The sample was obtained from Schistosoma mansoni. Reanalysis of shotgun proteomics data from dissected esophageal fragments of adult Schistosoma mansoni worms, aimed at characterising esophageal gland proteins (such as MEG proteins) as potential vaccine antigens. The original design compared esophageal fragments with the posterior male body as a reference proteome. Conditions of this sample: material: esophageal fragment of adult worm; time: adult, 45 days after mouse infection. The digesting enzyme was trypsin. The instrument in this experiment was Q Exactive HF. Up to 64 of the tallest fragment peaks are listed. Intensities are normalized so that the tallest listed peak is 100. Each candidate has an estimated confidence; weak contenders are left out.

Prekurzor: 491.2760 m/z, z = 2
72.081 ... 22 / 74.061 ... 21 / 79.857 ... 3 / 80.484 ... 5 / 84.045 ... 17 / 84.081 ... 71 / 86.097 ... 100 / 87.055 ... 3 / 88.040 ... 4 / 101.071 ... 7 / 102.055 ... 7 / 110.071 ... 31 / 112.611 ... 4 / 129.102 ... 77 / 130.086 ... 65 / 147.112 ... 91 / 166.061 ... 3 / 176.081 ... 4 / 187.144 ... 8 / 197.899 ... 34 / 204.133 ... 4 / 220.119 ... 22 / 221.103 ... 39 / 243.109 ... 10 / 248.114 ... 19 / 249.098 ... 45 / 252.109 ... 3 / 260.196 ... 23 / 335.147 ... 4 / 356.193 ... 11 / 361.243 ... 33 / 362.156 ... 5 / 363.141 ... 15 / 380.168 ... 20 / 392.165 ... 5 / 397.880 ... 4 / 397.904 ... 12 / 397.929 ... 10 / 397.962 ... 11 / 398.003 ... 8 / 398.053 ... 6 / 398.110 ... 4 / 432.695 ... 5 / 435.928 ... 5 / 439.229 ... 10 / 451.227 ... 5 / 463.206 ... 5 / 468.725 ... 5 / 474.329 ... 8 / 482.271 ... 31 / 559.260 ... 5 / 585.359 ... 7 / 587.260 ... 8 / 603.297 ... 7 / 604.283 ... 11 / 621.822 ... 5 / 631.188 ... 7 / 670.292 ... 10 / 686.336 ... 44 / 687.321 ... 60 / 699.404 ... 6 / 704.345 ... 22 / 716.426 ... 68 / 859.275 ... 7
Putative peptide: QHNQLTIK (99%)
Elemental formula: C42H72N14O13 | Error: -2.9 ppm | Intensity explained: 67% | Cleavages seen: 6 of 7 | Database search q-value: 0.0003 | From protein: Uncharacterized protein (c15790_g1_i1, A0A146MG53) | Measured neutral mass: 980.537 Da | Order taken from the database: Q1-H2
Fragment annotation: imm. T 74.061, imm. Q-NH3 84.045, imm. K-NH3 84.081, imm. L/I 86.097, imm. N 87.055, a1 101.071, imm. H 110.071, y1-H2O 129.102, y1-NH3 130.086, y1 147.112, int. NQ 243.109, b2-H2O 248.114, b2-NH3 249.098, int. HN 252.109, y2 260.196, int. NQL 356.193, y3 361.243, b3-H2O 362.156, b3-NH3 363.141, b3 380.168, y4 474.329, parent-H2O^2 482.271, y5-NH3 585.359, b5-H2O 603.297, b5-NH3 604.283, y6-NH3 699.404, b6-H2O 704.345, y6 716.426